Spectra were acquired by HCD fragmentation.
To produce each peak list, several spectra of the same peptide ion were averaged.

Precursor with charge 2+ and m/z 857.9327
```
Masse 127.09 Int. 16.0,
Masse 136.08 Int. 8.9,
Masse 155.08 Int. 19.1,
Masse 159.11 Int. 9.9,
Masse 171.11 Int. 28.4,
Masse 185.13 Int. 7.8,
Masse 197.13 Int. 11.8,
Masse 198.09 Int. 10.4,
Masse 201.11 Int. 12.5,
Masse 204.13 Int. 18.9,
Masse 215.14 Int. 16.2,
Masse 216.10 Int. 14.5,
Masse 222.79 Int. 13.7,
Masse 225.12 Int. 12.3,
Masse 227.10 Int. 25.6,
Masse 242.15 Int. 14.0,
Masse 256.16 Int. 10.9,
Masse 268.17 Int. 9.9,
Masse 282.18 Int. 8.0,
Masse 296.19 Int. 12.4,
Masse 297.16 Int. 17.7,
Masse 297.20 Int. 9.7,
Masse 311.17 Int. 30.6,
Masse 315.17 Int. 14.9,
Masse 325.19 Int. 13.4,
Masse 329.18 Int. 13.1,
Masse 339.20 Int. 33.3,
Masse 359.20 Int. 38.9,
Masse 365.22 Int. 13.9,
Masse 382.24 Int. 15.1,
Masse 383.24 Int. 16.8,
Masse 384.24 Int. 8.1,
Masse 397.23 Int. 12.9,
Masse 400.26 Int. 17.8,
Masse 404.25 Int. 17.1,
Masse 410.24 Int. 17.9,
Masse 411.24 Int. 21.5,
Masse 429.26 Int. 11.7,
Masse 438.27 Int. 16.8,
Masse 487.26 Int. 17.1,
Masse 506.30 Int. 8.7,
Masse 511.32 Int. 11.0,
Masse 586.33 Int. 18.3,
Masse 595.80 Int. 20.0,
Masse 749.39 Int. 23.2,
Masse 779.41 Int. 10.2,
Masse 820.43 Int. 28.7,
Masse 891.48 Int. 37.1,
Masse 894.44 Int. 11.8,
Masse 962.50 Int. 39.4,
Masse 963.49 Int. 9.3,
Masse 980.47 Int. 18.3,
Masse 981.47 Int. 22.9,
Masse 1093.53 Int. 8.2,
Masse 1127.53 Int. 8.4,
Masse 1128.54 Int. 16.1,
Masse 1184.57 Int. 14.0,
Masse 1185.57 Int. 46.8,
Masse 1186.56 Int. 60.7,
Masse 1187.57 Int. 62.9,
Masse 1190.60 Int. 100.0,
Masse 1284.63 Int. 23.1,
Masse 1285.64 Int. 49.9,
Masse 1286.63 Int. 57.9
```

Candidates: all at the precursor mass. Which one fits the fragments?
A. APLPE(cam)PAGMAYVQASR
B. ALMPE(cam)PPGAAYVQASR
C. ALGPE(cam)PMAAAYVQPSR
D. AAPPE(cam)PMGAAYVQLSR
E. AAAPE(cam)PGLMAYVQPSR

Option: C; peptide: ALGPE(cam)PMAAAYVQPSR.

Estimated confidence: good
Annotation: {"y11": 1190.60, "y9": 962.50, "y3": 359.20, "y8": 891.48, "b4": 339.20, "y7": 820.43, "y6": 749.39, "y11++": 595.80, "y5": 586.33, "y4": 487.26, "b3": 242.15, "internal VQP": 325.19, "internal LGP": 268.17, "y9 M+1": 963.49, "imm Y": 136.08, "y10": 1093.53, "b2": 185.13}